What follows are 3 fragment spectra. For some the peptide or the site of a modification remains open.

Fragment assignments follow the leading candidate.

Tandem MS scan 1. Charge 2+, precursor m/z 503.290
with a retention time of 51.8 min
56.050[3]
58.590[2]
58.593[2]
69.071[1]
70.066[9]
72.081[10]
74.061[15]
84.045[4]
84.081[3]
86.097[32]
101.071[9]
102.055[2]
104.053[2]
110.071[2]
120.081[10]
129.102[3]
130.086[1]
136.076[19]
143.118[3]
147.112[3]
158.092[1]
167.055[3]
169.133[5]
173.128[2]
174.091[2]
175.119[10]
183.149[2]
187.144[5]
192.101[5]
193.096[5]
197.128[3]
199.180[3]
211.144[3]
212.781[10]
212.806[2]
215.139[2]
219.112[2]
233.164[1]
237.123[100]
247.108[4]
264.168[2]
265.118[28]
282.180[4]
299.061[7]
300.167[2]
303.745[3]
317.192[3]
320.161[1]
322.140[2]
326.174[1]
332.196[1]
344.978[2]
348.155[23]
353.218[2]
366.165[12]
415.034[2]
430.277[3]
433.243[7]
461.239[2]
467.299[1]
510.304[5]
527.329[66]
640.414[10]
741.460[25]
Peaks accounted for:
y_1	175.119
y_3	317.192
y_4	430.277
y_5	527.329
y_5(2+)	264.168
y_6	640.414
y_7	741.460
b_2	265.118
b_3	366.165
y_1-17	158.092
y_3-17	300.167
y_5-17	510.304
b_2-18	247.108
b_3-18	348.155
b_4-18	461.239
a_1	74.061
a_2	237.123
int LP-28	183.149
int TL-28	187.144
int TL-18	197.128
int LP	211.144
int TL	215.139
int PLA	282.180
int PLAA	353.218
imm P	70.066
imm L/I	86.097
imm Y	136.076
Best match: TYTLPLAAR
Probability: 99%
Modified residues: none
Molecular formula: C46H76N12O13
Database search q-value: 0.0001

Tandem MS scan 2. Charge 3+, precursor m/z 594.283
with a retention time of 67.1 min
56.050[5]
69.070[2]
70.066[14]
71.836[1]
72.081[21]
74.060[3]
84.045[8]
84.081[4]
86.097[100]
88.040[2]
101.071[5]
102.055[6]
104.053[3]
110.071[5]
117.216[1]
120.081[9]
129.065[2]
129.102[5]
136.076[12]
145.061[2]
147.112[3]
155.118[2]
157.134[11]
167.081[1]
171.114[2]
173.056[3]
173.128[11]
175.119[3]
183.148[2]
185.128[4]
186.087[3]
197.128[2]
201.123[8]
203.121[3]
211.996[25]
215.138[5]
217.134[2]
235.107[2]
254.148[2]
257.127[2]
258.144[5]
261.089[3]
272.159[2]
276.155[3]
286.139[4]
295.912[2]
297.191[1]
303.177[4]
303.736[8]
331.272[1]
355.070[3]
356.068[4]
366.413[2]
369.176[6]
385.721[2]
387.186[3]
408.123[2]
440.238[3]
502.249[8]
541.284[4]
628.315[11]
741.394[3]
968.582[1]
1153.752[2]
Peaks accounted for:
y_1	175.119
y_3	303.177
y_4	440.238
y_5	541.284
y_6	628.315
y_7	741.394
b_2	173.056
b_3	286.139
b_4	387.186
b_4-18	369.176
a_1	88.040
a_2	145.061
a_3	258.144
int GA-28	101.071
int GA	129.065
int GL	171.114
int TV-28	173.128
int LT-18	197.128
int TV	201.123
int LT	215.138
int GLT-18	254.148
int ME	261.089
int GLT	272.159
int MEM[Oxidation]	408.123
imm V	72.081
imm T	74.060
imm E-18	84.045
imm L/I	86.097
imm E	102.055
imm M	104.053
imm H	110.071
imm F	120.081
Best match: DGLTVMEM[Oxidation]FISTHGAR
Probability: 55%
Other candidates: DGLTVM[Oxidation]EMFISTHGAR (confidence 45%)
The fragments leave the site open.

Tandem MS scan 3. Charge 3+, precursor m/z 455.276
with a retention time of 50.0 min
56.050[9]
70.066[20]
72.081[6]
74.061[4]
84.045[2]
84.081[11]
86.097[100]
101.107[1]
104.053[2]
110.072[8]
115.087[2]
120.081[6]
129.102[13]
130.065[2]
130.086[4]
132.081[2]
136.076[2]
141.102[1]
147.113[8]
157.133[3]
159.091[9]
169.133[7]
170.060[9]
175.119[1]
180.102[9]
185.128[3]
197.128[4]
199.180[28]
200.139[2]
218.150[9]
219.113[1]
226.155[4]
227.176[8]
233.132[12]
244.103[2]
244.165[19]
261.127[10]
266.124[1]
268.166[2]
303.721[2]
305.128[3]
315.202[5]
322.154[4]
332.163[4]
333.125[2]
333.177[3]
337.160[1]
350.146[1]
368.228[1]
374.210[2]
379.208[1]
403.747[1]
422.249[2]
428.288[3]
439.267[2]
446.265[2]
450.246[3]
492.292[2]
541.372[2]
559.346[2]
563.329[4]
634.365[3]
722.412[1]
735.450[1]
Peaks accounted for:
y_1	147.113
y_1(2+)	74.061
y_2	244.165
y_3	315.202
y_4	428.288
y_5	541.372
y_7	735.450
y_7(2+)	368.228
y_8(2+)	403.747
y_9(2+)	439.267
b_2	227.176
b_3	374.210
y_1-18	129.102
y_1-17	130.086
y_2-18	226.155
a_2	199.180
int LA-28	157.133
int LA	185.128
int LM[Oxidation]-28	233.132
int LM[Oxidation]	261.127
int AGH	266.124
int M[Oxidation]LA	332.163
int AAGH	337.160
int AGHI	379.208
imm P	70.066
imm K-17	84.081
imm L/I	86.097
imm K	101.107
imm M	104.053
imm H	110.072
Best match: LLM[Oxidation]LAAGHILAPK
Probability: 99%
Modified residues: oxidation on M3
Molecular formula: C63H110N16O15S
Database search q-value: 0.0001

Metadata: Biological source: Fructobacillus tropaeoli. Protease used: trypsin. MS2 spectra: HCD, acquired on Q Exactive HF.